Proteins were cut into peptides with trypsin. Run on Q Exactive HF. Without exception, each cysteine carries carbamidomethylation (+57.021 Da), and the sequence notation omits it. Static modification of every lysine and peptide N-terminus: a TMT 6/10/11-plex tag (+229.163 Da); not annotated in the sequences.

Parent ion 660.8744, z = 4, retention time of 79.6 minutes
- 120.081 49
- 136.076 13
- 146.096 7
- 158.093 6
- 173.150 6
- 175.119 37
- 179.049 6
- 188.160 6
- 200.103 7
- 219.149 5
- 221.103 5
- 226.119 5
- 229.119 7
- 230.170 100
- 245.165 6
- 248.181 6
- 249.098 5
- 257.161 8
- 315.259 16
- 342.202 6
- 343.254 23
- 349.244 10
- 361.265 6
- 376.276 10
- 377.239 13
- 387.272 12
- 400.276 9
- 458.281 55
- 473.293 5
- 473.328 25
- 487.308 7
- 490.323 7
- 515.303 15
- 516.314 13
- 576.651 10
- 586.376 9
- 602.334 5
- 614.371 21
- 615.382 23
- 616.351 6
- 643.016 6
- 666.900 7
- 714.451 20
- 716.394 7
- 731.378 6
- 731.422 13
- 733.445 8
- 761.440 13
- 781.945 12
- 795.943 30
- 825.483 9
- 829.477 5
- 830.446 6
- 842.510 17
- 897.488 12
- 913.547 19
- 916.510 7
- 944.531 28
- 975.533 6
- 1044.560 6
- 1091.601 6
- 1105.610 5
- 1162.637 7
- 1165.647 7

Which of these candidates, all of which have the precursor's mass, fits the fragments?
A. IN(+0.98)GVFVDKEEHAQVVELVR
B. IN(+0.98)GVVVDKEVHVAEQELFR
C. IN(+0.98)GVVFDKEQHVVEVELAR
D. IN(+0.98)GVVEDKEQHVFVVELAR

The answer is A. Matched b and y ions per candidate: 18 for A, 6 for B, 9 for C and 5 for D.

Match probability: 99%
Matched peaks: {"175.12": "y1", "387.27": "y3", "516.31": "y4", "615.38": "y5", "714.45": "y6", "842.51": "y7", "913.55": "y8", "343.25": "b1", "458.28": "b2", "515.30": "b3", "614.37": "b4", "761.44": "b5", "975.53": "b7", "666.90": "b8 2+", "731.42": "b9 2+", "795.94": "b10 2+", "576.65": "b11 3+", "643.02": "b13 3+", "158.09": "y1-NH3", "257.16": "y2-NH3", "825.48": "y7-NH3", "315.26": "a1", "487.31": "a3", "586.38": "a4", "733.45": "a5", "200.10": "int AQ", "229.12": "int VE", "342.20": "int VEL", "473.29": "int DK", "602.33": "int DKE", "616.35": "int KEE", "731.38": "int DKEE", "120.08": "immonium F", "230.17": "intact tag"}